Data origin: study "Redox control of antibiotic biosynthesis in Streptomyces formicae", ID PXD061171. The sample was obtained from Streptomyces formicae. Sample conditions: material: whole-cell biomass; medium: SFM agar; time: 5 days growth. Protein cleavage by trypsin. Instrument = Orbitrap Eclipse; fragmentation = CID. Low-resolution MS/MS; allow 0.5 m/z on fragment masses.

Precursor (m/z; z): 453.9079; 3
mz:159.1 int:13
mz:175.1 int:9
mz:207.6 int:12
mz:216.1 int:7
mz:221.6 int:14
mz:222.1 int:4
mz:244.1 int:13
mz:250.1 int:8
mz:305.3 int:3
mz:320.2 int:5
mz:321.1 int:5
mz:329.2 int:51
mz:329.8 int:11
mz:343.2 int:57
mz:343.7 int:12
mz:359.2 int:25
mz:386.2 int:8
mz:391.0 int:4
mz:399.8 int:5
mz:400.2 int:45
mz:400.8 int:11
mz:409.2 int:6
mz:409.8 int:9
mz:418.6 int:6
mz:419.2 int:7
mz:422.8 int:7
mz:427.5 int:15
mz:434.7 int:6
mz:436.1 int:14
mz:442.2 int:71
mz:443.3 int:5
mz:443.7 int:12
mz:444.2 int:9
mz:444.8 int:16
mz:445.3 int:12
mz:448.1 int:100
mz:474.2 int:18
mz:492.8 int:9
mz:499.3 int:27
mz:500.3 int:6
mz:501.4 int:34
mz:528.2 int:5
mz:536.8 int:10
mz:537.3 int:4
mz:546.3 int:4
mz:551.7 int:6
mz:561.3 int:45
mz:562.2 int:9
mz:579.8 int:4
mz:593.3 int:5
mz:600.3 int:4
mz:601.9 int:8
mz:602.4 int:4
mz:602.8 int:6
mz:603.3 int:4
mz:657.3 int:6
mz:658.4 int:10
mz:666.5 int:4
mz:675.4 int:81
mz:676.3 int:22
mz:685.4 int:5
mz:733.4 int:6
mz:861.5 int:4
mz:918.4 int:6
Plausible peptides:
#1 [+304.2071]-HGWNSDALR (confidence 99%)
Modified residues: a TMTpro tag on the N-terminus
Formula: C53[13C]7H91N17[15N]2O17
Monoisotopic mass: 1358.7016 Da
Share of listed intensity explained: 71%
Cleavages seen: 8 of 8
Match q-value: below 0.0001
Protein match: Glycosyl hydrolases family 39 N-terminal catalytic domain-containing protein (KY5_1601c, A0A291Q4J9)
Residues: 4-12
Precursor neutral mass: 1358.702 Da
Ion assignments:
- y1, 175.1
- y3, 359.2
- y4, 474.2
- y5, 561.3
- y6, 675.4
- y7, 861.5
- y8, 918.4
- b1, 442.2
- b1 2+, 221.6
- b2, 499.3
- b2 2+, 250.1
- b3, 685.4
- b3 2+, 343.2
- b4 2+, 400.2
- b5 2+, 443.7
- b6 2+, 501.4
- b7 2+, 536.8
- b8 2+, 593.3
- y6-NH3, 658.4
- y6-H2O 2+, 329.2
- prec-H2O 3+, 448.1
- imm. W, 159.1
- b1 13C, 443.3
- b2 13C, 500.3
- y5 13C, 562.2
- y6 13C, 676.3